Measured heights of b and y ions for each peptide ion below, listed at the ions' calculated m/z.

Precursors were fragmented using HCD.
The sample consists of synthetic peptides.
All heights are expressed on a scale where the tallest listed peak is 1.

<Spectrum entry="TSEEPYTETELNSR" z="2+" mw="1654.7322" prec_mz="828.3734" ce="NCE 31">
<mz>175.119 189.087 262.151 318.130 376.194 447.172 489.278 605.291 618.321 719.368 848.411 949.458 1112.522 1209.575 1338.617 1467.660</mz>
<rel>0.02 0.10 0.03 0.10 0.04 0.07 0.08 0.20 0.06 0.19 0.16 0.32 0.16 1.00 0.09 0.03</rel>
<label>"y1" "b2" "y2" "b3" "y3" "b4" "y4" "y10^2" "y5" "y6" "y7" "y8" "y9" "y10" "y11" "y12"</label>
</Spectrum>

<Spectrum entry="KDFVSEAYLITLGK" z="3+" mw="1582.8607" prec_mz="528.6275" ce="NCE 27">
<mz>147.113 204.134 244.129 266.179 317.218 322.721 353.674 389.193 391.198 404.252 418.266 470.724 490.266 527.266 531.350 577.298 644.434 706.341 777.378 807.497 878.535 940.441 1007.577 1053.525</mz>
<rel>0.03 0.18 0.03 0.05 0.16 0.07 0.03 0.05 0.03 0.11 0.55 0.03 0.12 0.02 1.00 0.06 0.77 0.42 0.80 0.40 0.13 0.55 0.02 0.17</rel>
<label>"y1" "y2" "b2" "y5^2" "y3" "y6^2" "b6^2" "b7^2" "b3" "y7^2" "y4" "b8^2" "b4" "b9^2" "y5" "b5" "y6" "b6" "b7" "y7" "y8" "b8" "y9" "b9"</label>
</Spectrum>

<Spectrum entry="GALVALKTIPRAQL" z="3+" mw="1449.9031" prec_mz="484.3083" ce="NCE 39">
<mz>129.066 132.102 242.150 260.160 292.679 331.198 341.218 412.255 463.793 487.299 525.340 555.853 584.352 596.382 605.388 697.436 754.482 798.483 926.578 1039.662 1110.699</mz>
<rel>0.27 0.10 0.42 0.01 0.02 0.01 0.06 0.07 0.08 0.04 0.03 0.02 1.00 0.01 0.02 0.18 0.07 0.52 0.19 0.05 0.04</rel>
<label>"b2" "y1" "b3" "y2" "y5^2" "y3" "b4" "b5" "y8^2" "y4" "b6" "y10^2" "y5" "b12^2" "y11^2" "y6" "b8" "y7" "y8" "y9" "y10"</label>
</Spectrum>

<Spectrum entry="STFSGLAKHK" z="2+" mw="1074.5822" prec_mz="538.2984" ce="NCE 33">
<mz>147.113 189.087 284.172 336.155 370.724 412.267 444.259 483.304 494.782 596.388 653.409 740.441 887.510 929.484</mz>
<rel>0.71 0.39 0.44 0.10 0.09 0.11 0.42 0.22 0.22 0.08 0.59 1.00 0.64 0.08</rel>
<label>"y1" "b2" "y2" "b3" "y7^2" "y3" "y8^2" "y4" "y9^2" "y5" "y6" "y7" "y8" "b9"</label>
</Spectrum>

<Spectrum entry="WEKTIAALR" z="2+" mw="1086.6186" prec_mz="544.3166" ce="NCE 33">
<mz>175.119 288.203 316.129 359.240 386.756 430.277 444.224 451.277 543.361 545.272 644.409 772.504 800.430 901.547</mz>
<rel>0.17 0.03 0.13 0.08 0.15 0.31 0.02 0.04 0.40 0.05 1.00 0.74 0.01 0.34</rel>
<label>"y1" "y2" "b2" "y3" "y7^2" "y4" "b3" "y8^2" "y5" "b4" "y6" "y7" "b7" "y8"</label>
</Spectrum>

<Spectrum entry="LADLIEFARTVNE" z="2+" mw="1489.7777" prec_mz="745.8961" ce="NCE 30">
<mz>148.060 185.128 262.103 300.155 413.239 462.219 515.290 526.324 565.814 618.321 655.366 689.358 802.435 836.426 965.469 1029.573 1078.553 1130.620 1191.637 1229.689 1306.664 1343.732 1377.701</mz>
<rel>0.06 0.18 0.21 1.00 0.46 0.01 0.02 0.08 0.01 0.16 0.03 0.30 0.01 0.44 0.99 0.05 0.49 0.06 0.09 0.13 0.14 0.01 0.04</rel>
<label>"y1" "b2" "y2" "b3" "b4" "y4" "b9^2" "b5" "b10^2" "y5" "b6" "y6" "b7" "y7" "y8" "b9" "y9" "b10" "y10" "b11" "y11" "b12" "y12"</label>
</Spectrum>

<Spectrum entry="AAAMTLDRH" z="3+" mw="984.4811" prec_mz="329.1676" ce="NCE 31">
<mz>143.081 156.077 156.593 214.119 270.648 312.178 321.172 386.692 422.211 427.205 540.289 641.337 772.377 843.414</mz>
<rel>0.38 0.51 0.01 0.06 0.06 0.37 0.18 0.09 0.03 0.38 0.51 1.00 0.19 0.03</rel>
<label>"b2" "y1" "y2^2" "b3" "y4^2" "y2" "y5^2" "y6^2" "y7^2" "y3" "y4" "y5" "y6" "y7"</label>
</Spectrum>